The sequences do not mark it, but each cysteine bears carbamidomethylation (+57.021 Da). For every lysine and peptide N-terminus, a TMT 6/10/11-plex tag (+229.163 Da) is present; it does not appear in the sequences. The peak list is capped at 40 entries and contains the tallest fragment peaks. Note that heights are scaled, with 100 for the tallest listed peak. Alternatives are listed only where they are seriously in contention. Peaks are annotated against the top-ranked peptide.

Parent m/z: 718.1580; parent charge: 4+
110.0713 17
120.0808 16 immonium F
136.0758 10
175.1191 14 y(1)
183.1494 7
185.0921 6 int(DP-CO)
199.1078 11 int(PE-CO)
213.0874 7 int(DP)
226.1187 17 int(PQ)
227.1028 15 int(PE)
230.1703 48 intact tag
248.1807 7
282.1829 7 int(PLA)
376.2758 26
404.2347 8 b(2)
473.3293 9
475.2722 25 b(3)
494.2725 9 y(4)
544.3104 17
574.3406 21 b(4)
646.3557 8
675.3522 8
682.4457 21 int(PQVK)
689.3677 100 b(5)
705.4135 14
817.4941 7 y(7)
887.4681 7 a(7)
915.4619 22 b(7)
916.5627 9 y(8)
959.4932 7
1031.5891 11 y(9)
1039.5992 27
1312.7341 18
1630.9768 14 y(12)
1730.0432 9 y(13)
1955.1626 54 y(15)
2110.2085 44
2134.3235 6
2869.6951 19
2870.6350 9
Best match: SSAVDPEPQVKLEDVLPLAFTR [99%]
Mods: only the fixed ones | Intensity explained: 65% | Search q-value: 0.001 | Protein: Heterochromatin protein 1-binding protein 3 (HP1BP3, Q5SSJ5) | Species: Homo sapiens | Precursor neutral mass: 2868.603 Da

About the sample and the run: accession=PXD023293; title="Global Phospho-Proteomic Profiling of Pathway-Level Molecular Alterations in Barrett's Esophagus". Biological source: Homo sapiens. Sample details: material: esophageal biopsy; multiplexed: Barrett's esophagus, paired adjacent normal and non-Barrett's control biopsies. The protease here was trypsin. Mass spectrometer: Q Exactive HF-X. The software merged each recognised isotope cluster into one peak at charge 1.